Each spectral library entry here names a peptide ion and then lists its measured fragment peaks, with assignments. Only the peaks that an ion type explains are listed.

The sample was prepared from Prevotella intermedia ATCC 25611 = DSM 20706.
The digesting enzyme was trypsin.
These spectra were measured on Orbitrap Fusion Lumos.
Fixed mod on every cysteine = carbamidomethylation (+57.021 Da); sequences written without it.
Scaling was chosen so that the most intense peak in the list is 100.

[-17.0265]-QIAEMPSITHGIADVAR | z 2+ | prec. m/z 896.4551
102.055 = 6 (immonium E)
104.053 = 2 (immonium M)
175.119 = 7 (y1)
185.092 = 4 (PS internal)
201.087 = 43 (AE internal)
239.113 = 2 (TH internal)
246.155 = 4 (y2)
268.165 = 5 (a3)
280.165 = 4 (PSI-H2O internal)
296.160 = 26 (b3)
298.176 = 2 (PSI internal)
316.132 = 2 (MPS internal)
332.127 = 4 (AEM internal)
345.224 = 19 (y3)
397.208 = 7 (a4)
399.223 = 7 (PSIT internal)
419.731 = 4 (y8^2)
425.203 = 54 (b4)
460.251 = 3 (y4)
470.254 = 4 (y9^2)
526.796 = 4 (y10^2)
531.287 = 9 (y5)
536.282 = 2 (PSITH internal)
556.244 = 6 (b5)
570.310 = 2 (y11^2)
609.832 = 4 (y12-H2O^2)
618.838 = 48 (y12^2)
644.371 = 5 (y6)
675.351 = 2 (y13-H2O^2)
684.359 = 11 (y13^2)
684.859 = 11 (y13^2+i)
701.393 = 28 (y7)
739.873 = 2 (y14-H2O^2)
740.323 = 2 (b7)
748.882 = 2 (y14^2)
838.451 = 26 (y8)
939.499 = 38 (y9)
1052.581 = 10 (y10)
1091.516 = 2 (b10)
1139.613 = 13 (y11)
1148.538 = 2 (b11)
1218.652 = 2 (y12-H2O)
1219.648 = 6 (y12-NH3)
1236.665 = 100 (y12)
1261.618 = 2 (b12)
1367.703 = 8 (y13)
1447.685 = 3 (b14)
Conf.: near certain, 99%

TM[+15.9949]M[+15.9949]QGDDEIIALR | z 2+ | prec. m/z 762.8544
175.119 = 20 (y1)
185.092 = 10 (b2-CH4SO)
231.079 = 6 (b2-H2O)
249.090 = 47 (b2)
276.101 = 11 (M[+15.9949]Q internal)
288.203 = 14 (y2)
295.078 = 4 (M[+15.9949]M[+15.9949] internal)
332.127 = 11 (b3-CH4SO)
359.240 = 47 (y3)
396.125 = 13 (b3)
448.149 = 3 (M[+15.9949]QGD internal)
460.186 = 4 (b4-CH4SO)
472.324 = 31 (y4)
524.184 = 7 (b4)
585.408 = 18 (y5)
606.815 = 3 (y11-CH4SO^2)
630.301 = 5 (y11-NH3^2)
638.813 = 14 (y11^2)
680.332 = 3 (y12-CH4SO^2)
696.438 = 3 (y6-H2O)
712.331 = 5 (y12^2)
714.450 = 20 (y6)
730.855 = 18 (parent-CH4SO^2)
754.343 = 3 (parent-NH3^2)
829.476 = 28 (y7)
944.503 = 21 (y8)
1001.524 = 100 (y9)
1111.571 = 10 (y10-H2O)
1112.558 = 27 (y10-NH3)
1129.582 = 39 (y10)
1212.619 = 45 (y11-CH4SO)
1259.596 = 3 (y11-NH3)
1276.617 = 41 (y11)
Conf.: near certain, 99%

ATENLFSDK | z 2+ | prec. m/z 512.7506
84.080 = 8 (immonium K-NH3)
86.096 = 18 (immonium L/I)
102.054 = 21 (immonium E)
120.080 = 11 (immonium F)
129.102 = 20 (y1-H2O)
130.086 = 10 (y1-NH3)
145.097 = 67 (a2)
147.112 = 23 (y1)
155.081 = 33 (b2-H2O)
173.092 = 53 (b2)
200.139 = 5 (NL-CO internal)
203.102 = 12 (TE-CO internal)
213.086 = 8 (TE-H2O internal)
216.097 = 4 (EN-CO internal)
226.082 = 6 (EN-H2O internal)
228.134 = 8 (NL internal)
231.097 = 14 (TE internal)
244.092 = 11 (EN internal)
262.139 = 16 (y2)
284.124 = 13 (b3-H2O)
331.162 = 5 (y3-H2O)
339.166 = 9 (ENL-H2O internal)
345.141 = 4 (TEN internal)
349.171 = 58 (y3)
350.135 = 4 (FSD internal)
357.176 = 9 (ENL internal)
375.202 = 4 (NLF internal)
399.149 = 4 (b4-NH3)
416.178 = 4 (b4)
468.228 = 5 (y8-H2O^2)
468.722 = 5 (y8-NH3^2)
477.232 = 6 (y8^2)
496.240 = 66 (y4)
503.746 = 9 (parent-H2O^2)
609.323 = 31 (y5)
706.339 = 6 (y6-NH3)
723.366 = 77 (y6)
834.398 = 19 (y7-H2O)
852.408 = 100 (y7)
953.456 = 20 (y8)
Conf.: near certain, 99%

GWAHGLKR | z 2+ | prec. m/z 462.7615
84.080 = 8 (immonium K-NH3)
86.096 = 24 (immonium L/I)
110.071 = 42 (immonium H)
175.119 = 48 (y1)
181.108 = 9 (AH-CO internal)
209.103 = 14 (AH internal)
216.113 = 48 (a2)
244.108 = 67 (b2)
303.214 = 10 (y2)
305.693 = 99 (y5^2)
341.211 = 66 (y6^2)
416.298 = 9 (y3)
424.209 = 13 (a4)
434.250 = 14 (y7^2)
452.204 = 9 (b4)
453.755 = 6 (parent-H2O^2)
456.293 = 6 (y4-NH3)
473.319 = 100 (y4)
509.227 = 5 (b5)
593.352 = 5 (y5-NH3)
610.378 = 81 (y5)
622.310 = 5 (b6)
664.388 = 4 (y6-NH3)
681.415 = 92 (y6)
Conf.: near certain, 99%

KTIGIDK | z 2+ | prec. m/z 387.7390
84.080 = 93 (immonium K-NH3)
86.096 = 21 (immonium L/I)
101.107 = 5 (a1)
129.102 = 100 (y1-H2O)
130.086 = 19 (y1-NH3)
147.112 = 20 (y1)
244.129 = 8 (y2-H2O)
262.139 = 26 (y2)
272.160 = 11 (TIG internal)
375.223 = 4 (y3)
399.224 = 3 (IGID internal)
414.238 = 3 (y4-H2O)
432.245 = 27 (y4)
545.329 = 15 (y5)
628.368 = 4 (b6)
646.378 = 26 (y6)
Conf.: near certain, 99%